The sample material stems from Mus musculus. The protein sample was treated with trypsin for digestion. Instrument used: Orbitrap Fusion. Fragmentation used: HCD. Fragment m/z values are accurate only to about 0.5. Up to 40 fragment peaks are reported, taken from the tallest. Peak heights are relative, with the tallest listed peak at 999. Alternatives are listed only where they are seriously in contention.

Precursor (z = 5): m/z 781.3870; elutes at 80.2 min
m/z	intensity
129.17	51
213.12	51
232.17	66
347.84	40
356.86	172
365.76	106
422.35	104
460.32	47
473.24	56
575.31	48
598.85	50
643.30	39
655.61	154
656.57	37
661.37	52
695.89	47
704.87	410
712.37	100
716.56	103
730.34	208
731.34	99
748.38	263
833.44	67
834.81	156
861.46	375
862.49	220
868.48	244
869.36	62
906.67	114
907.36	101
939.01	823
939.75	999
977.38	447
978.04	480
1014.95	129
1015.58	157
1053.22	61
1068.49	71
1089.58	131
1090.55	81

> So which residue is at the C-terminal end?
Arginine [R].

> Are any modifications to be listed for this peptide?
Modifications to report: none.

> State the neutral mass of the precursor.
It is 3901.899 Da, since (m/z − 1.00728) × 5 gives that value.

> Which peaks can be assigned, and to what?
939.01 y24 3+ | 977.38 y25 3+ | 861.46 b9 | 748.38 b8 | 868.48 y22 3+ | 862.49 b9 isotope | 730.34 b8-H2O | 356.86 y6 2+ | 834.81 y21 3+ | 655.61 y11 2+ | 1089.58 b11 | 1014.95 y26 3+ | 906.67 y23 3+ | 365.76 b8-H2O 2+ | 422.35 b9-H2O 2+ | 712.37 y6 | 1090.55 b11 isotope | 1068.49 y9 | 833.44 a9 | 232.17 y2 | 473.24 b5 | 661.37 b7 | 129.17 a1 | 598.85 y10 2+ | 575.31 y5 | 460.32 y4 | 695.89 y17 3+ | 643.30 b7-H2O

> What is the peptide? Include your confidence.
- RGSGDTSSLIDPDTSLSELRDIYDLKDQIHDVEGR (0.99)

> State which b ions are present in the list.
b5, b7, b8, b9 and b11.

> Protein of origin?
Leucine-rich repeat flightless-interacting protein 2 (Lrrfip2, A0A668KLE1), residues 327 to 361.

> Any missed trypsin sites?
3: after R1, R20 and K26.

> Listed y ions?
y2, y4, y5, y6, y9, y10, y11, y17, y21, y22, y23, y24, y25 and y26.